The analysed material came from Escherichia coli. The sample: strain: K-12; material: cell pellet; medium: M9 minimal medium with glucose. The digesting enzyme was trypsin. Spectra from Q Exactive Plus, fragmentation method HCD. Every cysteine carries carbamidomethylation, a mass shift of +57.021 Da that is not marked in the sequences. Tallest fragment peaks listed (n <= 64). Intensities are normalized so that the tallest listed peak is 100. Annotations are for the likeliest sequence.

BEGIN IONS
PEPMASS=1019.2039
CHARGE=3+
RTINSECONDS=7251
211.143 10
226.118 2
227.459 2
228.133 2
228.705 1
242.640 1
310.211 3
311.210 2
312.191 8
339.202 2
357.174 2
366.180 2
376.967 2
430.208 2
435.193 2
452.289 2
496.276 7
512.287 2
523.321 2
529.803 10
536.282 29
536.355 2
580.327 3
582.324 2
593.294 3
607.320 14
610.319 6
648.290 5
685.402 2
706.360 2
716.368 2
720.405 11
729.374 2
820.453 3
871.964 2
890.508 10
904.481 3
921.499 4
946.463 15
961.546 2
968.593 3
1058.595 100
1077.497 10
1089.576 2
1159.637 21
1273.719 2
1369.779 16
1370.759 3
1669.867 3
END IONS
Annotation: {"internal PL": 211.14, "internal PAG": 226.12, "internal NL": 228.13, "internal PLV": 310.21, "internal PLT": 312.19, "internal PAGL": 339.20, "internal ANLM": 430.21, "b_4": 435.19, "internal PAGLL": 452.29, "internal PLVAD": 496.28, "internal PAGLLA": 523.32, "y_10^2": 529.80, "y_4": 536.28, "y_11^2": 580.33, "y_5": 607.32, "internal PLVADN": 610.32, "b_6": 648.29, "y_13^2": 685.40, "y_6": 720.41, "y_8": 890.51, "b_9": 946.46, "y_9": 961.55, "y_10": 1058.60, "b_10": 1077.50, "y_11": 1159.64, "y_13": 1369.78, "y_16": 1669.87}
Candidates, best first:
#1 AESFNVANLMPLVADNPLTPAGLLAPTYR: 0.90
Precursor error: +1.6 ppm | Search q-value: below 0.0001 | Protein: Protein TraC (traC, P18004) | Protein positions: 434-462 | Observed mass: 3054.590 Da